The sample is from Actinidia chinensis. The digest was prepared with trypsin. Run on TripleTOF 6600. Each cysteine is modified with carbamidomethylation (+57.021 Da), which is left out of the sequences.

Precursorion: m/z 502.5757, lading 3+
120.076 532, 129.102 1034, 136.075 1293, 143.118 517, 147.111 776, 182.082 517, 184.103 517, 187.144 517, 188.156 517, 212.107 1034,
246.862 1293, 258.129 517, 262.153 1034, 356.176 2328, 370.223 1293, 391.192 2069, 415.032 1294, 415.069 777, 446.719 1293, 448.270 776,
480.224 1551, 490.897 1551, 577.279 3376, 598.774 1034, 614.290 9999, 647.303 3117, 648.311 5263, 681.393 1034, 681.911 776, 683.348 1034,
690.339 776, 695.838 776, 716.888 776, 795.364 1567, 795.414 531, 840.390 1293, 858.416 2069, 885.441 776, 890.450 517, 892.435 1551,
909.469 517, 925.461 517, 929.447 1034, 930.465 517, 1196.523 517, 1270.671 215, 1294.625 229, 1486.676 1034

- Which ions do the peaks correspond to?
  262.15 [y2], 391.19 [y3], 577.28 [y4], 648.31 [y5], 795.36 [y6], 892.44 [y7], 446.72 [y7²⁺], 370.22 [b4], 614.29 [b6], 356.18 [b7²⁺], 858.42 [b8], 929.45 [b9], 840.39 [b8-H2O]

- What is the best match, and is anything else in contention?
  - RGGVDEPFAWESR (99%)

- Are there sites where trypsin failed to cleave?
  Count: 1. Location: after R1.